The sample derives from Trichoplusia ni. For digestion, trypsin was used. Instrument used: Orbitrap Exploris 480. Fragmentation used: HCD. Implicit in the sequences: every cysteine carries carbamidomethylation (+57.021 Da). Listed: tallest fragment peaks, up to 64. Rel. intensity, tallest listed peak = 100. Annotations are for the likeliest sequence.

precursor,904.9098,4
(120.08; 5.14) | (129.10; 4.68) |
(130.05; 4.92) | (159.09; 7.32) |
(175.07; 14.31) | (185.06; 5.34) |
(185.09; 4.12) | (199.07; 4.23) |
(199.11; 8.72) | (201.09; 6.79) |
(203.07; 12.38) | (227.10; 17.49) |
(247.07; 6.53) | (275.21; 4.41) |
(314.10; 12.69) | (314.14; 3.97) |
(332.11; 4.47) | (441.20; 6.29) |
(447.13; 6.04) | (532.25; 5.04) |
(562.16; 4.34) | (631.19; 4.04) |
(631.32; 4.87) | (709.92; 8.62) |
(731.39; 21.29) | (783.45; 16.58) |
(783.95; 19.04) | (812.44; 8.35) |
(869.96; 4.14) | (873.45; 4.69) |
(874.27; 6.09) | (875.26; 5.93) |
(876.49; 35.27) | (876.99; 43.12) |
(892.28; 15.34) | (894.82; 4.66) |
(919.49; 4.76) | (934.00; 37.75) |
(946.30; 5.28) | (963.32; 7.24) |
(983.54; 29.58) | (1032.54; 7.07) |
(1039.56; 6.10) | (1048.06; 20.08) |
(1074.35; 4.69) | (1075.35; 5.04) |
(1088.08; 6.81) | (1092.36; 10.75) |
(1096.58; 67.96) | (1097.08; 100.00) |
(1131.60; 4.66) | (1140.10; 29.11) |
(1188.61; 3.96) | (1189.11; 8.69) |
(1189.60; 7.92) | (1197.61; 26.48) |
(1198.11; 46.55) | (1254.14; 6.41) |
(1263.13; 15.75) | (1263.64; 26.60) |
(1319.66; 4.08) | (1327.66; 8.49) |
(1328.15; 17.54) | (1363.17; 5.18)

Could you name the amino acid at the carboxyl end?
Lysine (K)

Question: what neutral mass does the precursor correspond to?
The expression (m/z − 1.00728) × 4 evaluates to 3615.610 Da.

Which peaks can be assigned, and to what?
709.92,y11^2
783.45,y12^2
876.49,y13^2
934.00,y14^2
983.54,y15^2
1048.06,y16^2
1096.58,y17^2
731.39,y17^3
1140.10,y18^2
1197.61,y19^2
1263.13,y20^2
1327.66,y21^2
1363.17,y22^2
203.07,b2
332.11,b3
447.13,b4
562.16,b5
892.28,b8
963.32,b9
1092.36,b10
129.10,y1-H2O
1088.08,y17-NH3^2
1131.60,y18-NH3^2
1188.61,y19-H2O^2
1254.14,y20-H2O^2
185.06,b2-H2O
314.10,b3-H2O
631.19,b6-H2O
874.27,b8-H2O
1074.35,b10-H2O
175.07,a2
185.09,int(SP)
199.11,int(PE-CO)
201.09,int(EA)
227.10,int(PE)
247.07,int(MD)
314.14,int(SPE)
441.20,int(PEVD)
120.08,imm. F
159.09,imm. W
783.95,y12^2+i
876.99,y13^2+i
1075.35,b10-H2O+i
1097.08,y17^2+i
1189.11,y19-H2O^2+i
1198.11,y19^2+i
1263.64,y20^2+i
1328.15,y21^2+i

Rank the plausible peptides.
DSEDDSNEAEMDSPEVDWFQLQVNTLRRYK
Confidence: 0.99

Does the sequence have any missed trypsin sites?
Yes; the enzyme missed 2, after R27 and R28.

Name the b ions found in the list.
b2, b3, b4, b5, b8, b9 and b10.

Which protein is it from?
Histone deacetylase complex subunit SAP30 homolog (LOC113508515, A0A7E5X2H6), residues 91 to 120.